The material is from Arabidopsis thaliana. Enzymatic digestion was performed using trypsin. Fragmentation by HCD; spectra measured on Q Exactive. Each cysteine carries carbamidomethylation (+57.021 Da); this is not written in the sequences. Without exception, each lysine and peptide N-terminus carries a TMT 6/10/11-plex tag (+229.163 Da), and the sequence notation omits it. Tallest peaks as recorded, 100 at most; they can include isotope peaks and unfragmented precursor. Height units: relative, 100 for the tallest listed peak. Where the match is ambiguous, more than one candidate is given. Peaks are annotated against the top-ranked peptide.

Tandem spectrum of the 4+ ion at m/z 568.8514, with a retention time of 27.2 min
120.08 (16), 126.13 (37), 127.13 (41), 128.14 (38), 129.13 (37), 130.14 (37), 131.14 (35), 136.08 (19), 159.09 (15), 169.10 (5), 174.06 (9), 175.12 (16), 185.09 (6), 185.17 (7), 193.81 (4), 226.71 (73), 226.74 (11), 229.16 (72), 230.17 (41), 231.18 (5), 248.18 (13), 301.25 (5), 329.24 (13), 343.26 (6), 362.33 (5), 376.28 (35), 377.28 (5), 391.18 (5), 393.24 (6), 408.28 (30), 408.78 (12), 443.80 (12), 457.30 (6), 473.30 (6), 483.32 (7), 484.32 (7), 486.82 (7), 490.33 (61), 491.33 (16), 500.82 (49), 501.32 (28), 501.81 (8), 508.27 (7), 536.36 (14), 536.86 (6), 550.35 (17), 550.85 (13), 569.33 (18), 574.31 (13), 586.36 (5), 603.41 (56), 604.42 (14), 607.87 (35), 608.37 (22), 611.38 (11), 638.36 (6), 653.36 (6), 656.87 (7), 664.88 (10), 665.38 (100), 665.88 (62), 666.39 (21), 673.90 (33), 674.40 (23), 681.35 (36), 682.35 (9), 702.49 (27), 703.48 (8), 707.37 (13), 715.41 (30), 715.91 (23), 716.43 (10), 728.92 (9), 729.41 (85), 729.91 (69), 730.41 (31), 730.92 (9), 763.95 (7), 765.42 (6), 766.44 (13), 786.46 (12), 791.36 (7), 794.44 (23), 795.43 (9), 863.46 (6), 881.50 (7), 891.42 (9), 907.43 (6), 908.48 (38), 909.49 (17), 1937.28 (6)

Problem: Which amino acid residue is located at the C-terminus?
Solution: Lysine, written K.

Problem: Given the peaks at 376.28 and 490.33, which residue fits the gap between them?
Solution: The spacing of 114.05 matches asparagine (N), whose residue mass is 114.04.

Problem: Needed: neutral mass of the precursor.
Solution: (m/z − 1.00728) × 4 = 2271.376 Da.

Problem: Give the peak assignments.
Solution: b8(2+) at 665.38 | b9(2+) at 729.41 | b9(2+) 13C at 729.91 | b8(2+) 13C at 665.88 | y2 at 490.33 | y3 at 603.41 | b5(2+) at 500.82 | intact tag at 230.17 | tag reporter at 127.13 | tag reporter at 128.14 | tag reporter at 129.13 | tag reporter at 126.13 | tag reporter at 130.14 | b7(2+) at 607.87 | y1 at 376.28 | tag reporter at 131.14 | b9(2+) 13C2 at 730.41 | b3(2+) at 408.28 | b5(2+) 13C at 501.32 | y4 at 702.49 | b7(2+) 13C at 608.37 | b8(2+) 13C2 at 666.39 | b6(2+) at 550.35 | y2 13C at 491.33 | y3 13C at 604.42 | b6(2+) 13C at 550.85 | b3(2+) 13C at 408.78 | b4(2+) at 443.80 | b9(2+) 13C3 at 730.92 | y4 13C at 703.48 | b5(2+) 13C2 at 501.81 | b8-NH3(2+) at 656.87 | b1 at 343.26 | y2-NH3 at 473.30 | y1 13C at 377.28 | intact tag 13C at 231.18

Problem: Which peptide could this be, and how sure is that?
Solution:
1. LKDANVDDQIVLNK | 99%

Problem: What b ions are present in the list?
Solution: b1, b3, b4, b5, b6, b7, b8 and b9.

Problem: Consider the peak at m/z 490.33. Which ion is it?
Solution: Assignment for m/z 490.33: y2, i.e. the last 2 residues (NK), charge 1+.

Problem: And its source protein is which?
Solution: Large ribosomal subunit protein bL21c (RPL21, P51412), residues 124 to 137; number of other genes with the same peptide: 3.